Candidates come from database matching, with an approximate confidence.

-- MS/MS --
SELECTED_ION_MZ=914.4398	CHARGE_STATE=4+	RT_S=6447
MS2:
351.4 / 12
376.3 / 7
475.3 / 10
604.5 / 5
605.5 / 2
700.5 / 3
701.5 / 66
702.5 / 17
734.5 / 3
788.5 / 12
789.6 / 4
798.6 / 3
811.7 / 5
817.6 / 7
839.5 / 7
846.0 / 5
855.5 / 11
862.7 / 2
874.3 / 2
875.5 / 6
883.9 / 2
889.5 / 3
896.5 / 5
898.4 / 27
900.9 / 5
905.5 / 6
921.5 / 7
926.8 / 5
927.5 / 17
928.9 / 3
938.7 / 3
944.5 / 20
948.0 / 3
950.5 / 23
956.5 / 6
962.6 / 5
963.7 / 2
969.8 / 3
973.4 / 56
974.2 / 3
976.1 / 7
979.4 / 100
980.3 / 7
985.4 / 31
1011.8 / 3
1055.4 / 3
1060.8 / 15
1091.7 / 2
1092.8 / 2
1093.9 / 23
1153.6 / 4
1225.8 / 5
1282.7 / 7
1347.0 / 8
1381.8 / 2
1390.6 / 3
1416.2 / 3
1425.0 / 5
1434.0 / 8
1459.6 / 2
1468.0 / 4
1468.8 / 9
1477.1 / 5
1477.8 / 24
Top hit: (tmt)-LEDDFTC(cam)RPESVLQRDDPVLETSHQNFR with a sodium ion in place of a proton (+21.982 Da); the site is not settled
Reliability: 40%
Precursor neutral mass: 3653.730 Da
What each peak is:
| m/z | ion |
|---|---|
| 701.5 | y5 |
| 351.4 | y5++ |
| 788.5 | y6 |
| 889.5 | y7 |
| 985.4 | y24+++ |
| 950.5 | b6 |
| 1434.0 | b22++ |
| 789.6 | y6 iso1 |

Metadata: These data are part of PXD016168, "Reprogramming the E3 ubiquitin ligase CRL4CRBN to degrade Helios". In terms of species, the sample is from Homo sapiens. Sample conditions: run type: fraction series; strain: Jurkat; material: cells; health: T-cell acute lymphoblastic leukemia cell line; time: 4 hours; tmt channels: vehicle (DMSO) x3, ALV1 1 µM, ALV2 1 µM; fraction: 12. Digestion enzyme: trypsin. Note that the data were acquired on Orbitrap Fusion Lumos with CID fragmentation. The fragment scans are low resolution (about ±0.5 m/z).